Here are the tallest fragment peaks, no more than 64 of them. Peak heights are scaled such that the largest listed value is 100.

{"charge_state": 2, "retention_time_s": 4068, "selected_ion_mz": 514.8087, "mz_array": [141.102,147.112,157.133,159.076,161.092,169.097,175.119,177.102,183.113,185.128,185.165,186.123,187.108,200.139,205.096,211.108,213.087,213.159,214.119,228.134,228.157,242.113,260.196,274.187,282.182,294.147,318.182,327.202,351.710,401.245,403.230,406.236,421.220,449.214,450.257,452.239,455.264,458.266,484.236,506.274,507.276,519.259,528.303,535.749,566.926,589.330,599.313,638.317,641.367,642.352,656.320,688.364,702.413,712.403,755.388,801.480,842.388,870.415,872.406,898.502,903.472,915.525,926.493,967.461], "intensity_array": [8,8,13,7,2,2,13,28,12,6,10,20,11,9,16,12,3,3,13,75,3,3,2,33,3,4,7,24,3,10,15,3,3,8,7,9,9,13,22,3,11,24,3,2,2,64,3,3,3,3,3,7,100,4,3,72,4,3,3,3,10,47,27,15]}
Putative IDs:
1) INVIK(cm)EVR: 75%
Precursor neutral mass: 1027.603 Da
Assignments:
* 175.119 = y1
* 185.165 = int VI-CO
* 186.123 = int NV-CO
* 200.139 = a2
* 211.108 = b2-NH3
* 213.159 = int VI
* 214.119 = int NV
* 228.134 = b2
* 274.187 = y2
* 327.202 = b3
* 351.710 = y5^2+
* 401.245 = y6^2+
* 403.230 = y3
* 458.266 = y7^2+
* 528.303 = int VIK(cm)E
* 589.330 = y4
* 702.413 = y5
* 801.480 = y6
* 898.502 = y7-NH3
* 915.525 = y7

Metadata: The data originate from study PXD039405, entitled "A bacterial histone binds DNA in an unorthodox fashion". Conditions of this sample: organism: Bdellovibrio bacteriovorus; material: cells; extract: whole cell extract; method: Q Exactive, HCD, 120 min gradient. Proteins were proteolysed with trypsin. For these spectra the fragmentation method was HCD.